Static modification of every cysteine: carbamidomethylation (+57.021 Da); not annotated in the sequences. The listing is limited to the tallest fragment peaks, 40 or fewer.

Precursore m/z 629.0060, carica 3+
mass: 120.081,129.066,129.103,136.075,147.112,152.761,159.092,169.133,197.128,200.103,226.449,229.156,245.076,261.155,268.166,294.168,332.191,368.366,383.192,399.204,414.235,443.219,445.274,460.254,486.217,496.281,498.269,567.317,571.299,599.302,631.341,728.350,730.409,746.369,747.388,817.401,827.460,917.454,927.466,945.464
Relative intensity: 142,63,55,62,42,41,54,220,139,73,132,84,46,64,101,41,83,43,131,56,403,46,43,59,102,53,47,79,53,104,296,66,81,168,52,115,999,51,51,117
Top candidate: AGLDELFAQIPVADIANK
Conf.: 99%
Chemical formula: C85H137N21O27
Precursor mass error: -1.6 ppm
Explained intensity: 78%
Observed mass: 1883.996 Da
Order not fixed by the main ion series: A1-G2, L3-E5, A13-D14
Annotation: 120.08 = immonium F, 129.07 = b2, 129.10 = y1-H2O, 147.11 = y1, 169.13 = PV-CO internal, 197.13 = PV internal, 200.10 = AQ internal, 245.08 = DE internal, 261.16 = y2, 268.17 = PVA internal, 332.19 = y3, 383.19 = PVAD internal, 414.24 = y8^2, 445.27 = y4, 460.25 = LFAQ internal, 486.22 = b5, 599.30 = b6, 631.34 = y6, 730.41 = y7, 746.37 = b7, 817.40 = b8, 827.46 = y8, 945.46 = b9

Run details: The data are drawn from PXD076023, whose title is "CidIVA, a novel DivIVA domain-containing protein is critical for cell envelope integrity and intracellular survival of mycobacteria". Recorded for this sample: organism: Mycobacterium smegmatis; material: cell lysate immunoprecipitate; treatment: anti-FLAG pull-down; time: 12 h growth. The peptides come from proteins digested with trypsin. Fragment spectra were generated by HCD and measured on orbitrap.